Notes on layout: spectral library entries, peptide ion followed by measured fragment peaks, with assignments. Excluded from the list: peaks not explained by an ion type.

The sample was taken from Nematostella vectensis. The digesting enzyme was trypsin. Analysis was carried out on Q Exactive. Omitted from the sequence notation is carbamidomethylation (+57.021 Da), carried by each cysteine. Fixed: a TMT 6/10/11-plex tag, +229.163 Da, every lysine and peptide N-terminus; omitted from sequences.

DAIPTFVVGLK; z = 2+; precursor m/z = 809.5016
120.080 9 immonium F
181.096 4 internal PT-H2O
199.107 4 internal PT
230.169 46 intact tag
328.164 5 internal PTF-H2O
345.195 30 b1
346.175 6 internal PTF
376.274 33 y1
388.237 24 a2
416.232 100 b2
445.242 8 internal PTFV
489.357 9 y2
501.321 33 a3
529.316 72 b3
544.310 3 internal PTFVV
546.378 40 y3
645.447 19 y4
727.417 4 b5
744.514 7 y5
846.483 3 a6
874.483 6 b6
891.579 5 y6
973.551 5 b7
1089.682 34 y8
ID confidence: secure, 99%

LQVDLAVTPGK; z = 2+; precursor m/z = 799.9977
230.169 100 intact tag
315.258 17 a1
343.253 36 b1
376.274 29 y1
443.317 5 a2
471.311 39 b2
530.348 97 y3
542.385 7 a3
570.379 15 b3
631.395 40 y4
685.405 61 b4
730.464 17 y5
869.525 42 b6
914.584 18 y7
968.594 28 b7
1029.609 12 y8
1051.631 9 b8-H2O
1069.641 21 b8
1128.681 8 y9
1256.736 8 y10
ID confidence: secure, 99%

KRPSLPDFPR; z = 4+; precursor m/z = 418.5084
112.087 14 immonium R-NH3
120.081 76 immonium F
158.092 12 y1-NH3
175.118 66 y1
213.086 18 internal PD
230.169 20 intact tag
255.144 30 y2-NH3
272.170 40 y2
534.265 33 y4
631.317 78 y5
726.499 36 b2-NH3
899.615 32 a4
909.600 15 b4-H2O
910.584 79 b4-NH3
927.610 39 b4
1012.699 100 a5
1023.669 20 b5-NH3
1040.695 20 b5
1137.746 10 b6
1235.747 13 b7-NH3
1252.773 55 b7
ID confidence: secure, 99%